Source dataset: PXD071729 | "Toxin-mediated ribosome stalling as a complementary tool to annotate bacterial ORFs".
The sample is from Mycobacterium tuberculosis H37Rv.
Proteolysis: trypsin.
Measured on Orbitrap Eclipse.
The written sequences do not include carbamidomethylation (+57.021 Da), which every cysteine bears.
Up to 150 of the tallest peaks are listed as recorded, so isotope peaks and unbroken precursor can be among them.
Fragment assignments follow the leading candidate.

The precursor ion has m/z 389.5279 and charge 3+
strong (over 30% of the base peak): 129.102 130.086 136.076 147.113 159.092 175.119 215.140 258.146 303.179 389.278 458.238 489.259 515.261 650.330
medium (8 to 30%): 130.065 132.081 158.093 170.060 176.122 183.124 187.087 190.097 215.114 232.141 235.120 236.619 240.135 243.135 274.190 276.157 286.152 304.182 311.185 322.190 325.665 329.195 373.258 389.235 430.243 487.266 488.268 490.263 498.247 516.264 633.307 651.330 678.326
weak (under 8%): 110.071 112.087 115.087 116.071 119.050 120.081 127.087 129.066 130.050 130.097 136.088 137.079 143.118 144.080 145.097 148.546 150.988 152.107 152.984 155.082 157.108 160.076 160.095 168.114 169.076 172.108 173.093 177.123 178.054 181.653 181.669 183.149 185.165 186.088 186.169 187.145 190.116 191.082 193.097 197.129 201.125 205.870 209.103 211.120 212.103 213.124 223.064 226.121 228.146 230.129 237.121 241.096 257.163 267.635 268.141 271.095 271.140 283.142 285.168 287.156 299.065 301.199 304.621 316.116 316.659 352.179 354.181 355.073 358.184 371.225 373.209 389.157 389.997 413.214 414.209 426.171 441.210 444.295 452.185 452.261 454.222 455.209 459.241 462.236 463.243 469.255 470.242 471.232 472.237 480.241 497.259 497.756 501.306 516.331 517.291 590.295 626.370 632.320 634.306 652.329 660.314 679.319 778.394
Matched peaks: 175.119 = y1+, 232.141 = y2+, 303.179 = y3+, 489.259 = y4+, 228.146 = b2+, 329.195 = b3+, 458.238 = b4+, 515.261 = b5+, 678.326 = b6+, 157.108 = y1-H2O+, 158.093 = y1-NH3+, 215.114 = y2-NH3+, 285.168 = y3-H2O+, 286.152 = y3-NH3+, 472.237 = y4-NH3+, 236.619 = y4-NH3++, 211.120 = b2-NH3+, 311.185 = b3-H2O+, 441.210 = b4-NH3+, 660.314 = b6-H2O+, 301.199 = a3+, 430.243 = a4+, 487.266 = a5+, 650.330 = a6+, 129.066 = int. AG, 145.097 = int. AT-CO, 155.082 = int. AT-H2O, 173.093 = int. AT, 112.087 = immonium R-NH3, 136.076 = immonium Y, 159.092 = immonium W, 137.079 = immonium Y 13C, 160.095 = immonium W 13C, 176.122 = y1+ 13C, 237.121 = y4-NH3++ 13C, 287.156 = y3-NH3+ 13C, 304.182 = y3+ 13C, 459.241 = b4+ 13C, 488.268 = a5+ 13C, 490.263 = y4+ 13C, 516.264 = b5+ 13C, 651.330 = a6+ 13C, 652.329 = a6+ 13C2
Candidate sequences: {"RATEGYWAGR": "secure"}
Modifications: none
Elemental formula: C51H75N17O15
Theoretical neutral mass: 1165.5629 Da
Share of listed intensity explained: 53%
From protein: 5-methyltetrahydropteroyltriglutamate--homocysteine methyltransferase (metE, P9WK07)
Taxon: Mycobacterium tuberculosis
Observed mass: 1165.562 Da
Order not shown by the fragments: R1-A2